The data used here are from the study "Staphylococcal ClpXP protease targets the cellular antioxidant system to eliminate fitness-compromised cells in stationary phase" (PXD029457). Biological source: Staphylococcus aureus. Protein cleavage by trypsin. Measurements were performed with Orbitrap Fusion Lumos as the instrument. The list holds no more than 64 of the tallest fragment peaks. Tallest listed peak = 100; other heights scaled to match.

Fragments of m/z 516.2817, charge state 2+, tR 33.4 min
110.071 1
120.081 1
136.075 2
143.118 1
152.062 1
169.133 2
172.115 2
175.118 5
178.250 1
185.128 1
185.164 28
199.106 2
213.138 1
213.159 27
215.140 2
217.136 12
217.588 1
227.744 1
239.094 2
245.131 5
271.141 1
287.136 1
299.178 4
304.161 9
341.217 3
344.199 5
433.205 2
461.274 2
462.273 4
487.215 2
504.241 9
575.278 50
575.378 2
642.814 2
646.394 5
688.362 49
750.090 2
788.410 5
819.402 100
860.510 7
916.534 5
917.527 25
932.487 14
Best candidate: VLMIAAEER
Confidence: 99%
Chemical formula: C44H78N12O14S
Calculated mass: 1030.5481 Da
Precursor mass error: +0.7 ppm
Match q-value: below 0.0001
Protein match: Protein/nucleic acid deglycase HchA (hchA, P64312)
Residues: 55-63
Precursor neutral mass: 1030.549 Da
Fragment matches: 175.118 y(1) | 185.128 internal IA | 185.164 a(2) | 213.159 b(2) | 217.136 internal LM-28 | 245.131 internal LM | 287.136 y(2)-17 | 304.161 y(2) | 344.199 b(3) | 433.205 y(3) | 487.215 y(4)-17 | 504.241 y(4) | 575.278 y(5) | 688.362 y(6) | 819.402 y(7) | 932.487 y(8)